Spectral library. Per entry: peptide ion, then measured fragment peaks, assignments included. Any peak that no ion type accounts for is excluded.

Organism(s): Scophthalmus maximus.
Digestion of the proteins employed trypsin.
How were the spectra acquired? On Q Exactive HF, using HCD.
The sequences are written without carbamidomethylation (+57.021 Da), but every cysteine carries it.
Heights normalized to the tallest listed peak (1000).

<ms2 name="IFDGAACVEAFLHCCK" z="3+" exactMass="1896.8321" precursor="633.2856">
<x>110.071 120.081 129.102 147.113 233.165 244.092 261.160 467.172 604.231 662.287 697.797 717.321 819.342 864.396 892.877 935.411 1064.469 1163.541 1323.558 1324.557</x>
<intensity>63 1000 79 67 374 82 241 60 92 74 41 55 89 51 53 73 113 73 51 57</intensity>
<assignment>"immonium H" "immonium F" "y1-H2O+" "y1+" "a2+" "int DGA" "b2+" "y3+" "y4+" "y10++" "y11++" "y5+" "y14++" "y6+" "y15++" "y7+" "y8+" "y9+" "y10+" "y10+ iso1"</assignment>
</ms2>
Conf.: confident